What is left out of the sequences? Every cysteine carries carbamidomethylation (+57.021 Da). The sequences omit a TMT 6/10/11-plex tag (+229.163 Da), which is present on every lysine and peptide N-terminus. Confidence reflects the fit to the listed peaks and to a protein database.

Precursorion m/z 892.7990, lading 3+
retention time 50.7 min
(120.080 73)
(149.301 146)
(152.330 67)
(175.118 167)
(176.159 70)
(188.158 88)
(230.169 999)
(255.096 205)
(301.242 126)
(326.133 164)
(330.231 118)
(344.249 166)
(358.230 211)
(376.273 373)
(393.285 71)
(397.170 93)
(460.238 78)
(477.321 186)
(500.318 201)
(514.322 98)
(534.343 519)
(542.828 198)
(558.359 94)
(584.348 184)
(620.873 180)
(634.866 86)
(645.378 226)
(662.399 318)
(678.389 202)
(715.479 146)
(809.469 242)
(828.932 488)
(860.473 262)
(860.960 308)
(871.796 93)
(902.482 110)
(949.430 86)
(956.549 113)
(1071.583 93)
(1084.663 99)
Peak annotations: 376.27 is y1 +K, 477.32 is y2 +T, 534.34 is y3 +G, 662.40 is y4 +Q, 809.47 is y5 +F, 956.55 is y6 +F, 1071.58 is y7 +D, 358.23 is b1 +Q, 715.48 is b2 +K, 514.32 is b5++ +PSQ, 1084.66 is b6 +G, 542.83 is b6++, 645.38 is y4-NH3, 330.23 is a1, 120.08 is Imm-F, 230.17 is whole tag
Match: QKPSQGM[Oxidation]TSADDFFQGTK (99%)
Mods: oxidation on M7; Monoisotopic mass: 2675.3834 Da; Explained intensity: 52%; Backbone bonds with an ion: 11 of 17; Organism: Mus musculus; Neutral mass: 2675.375 Da; Peptide ends: one end was not made by the enzyme

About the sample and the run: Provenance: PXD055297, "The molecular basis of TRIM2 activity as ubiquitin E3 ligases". Organisms in this study: Homo sapiens and Mus musculus. The sample: method: TMT isobaric labelling, high pH reversed-phase fractionation, nanoLC-MS/MS DDA; fraction: fraction 3. Protease used: trypsin. The data were collected using HCD fragmentation.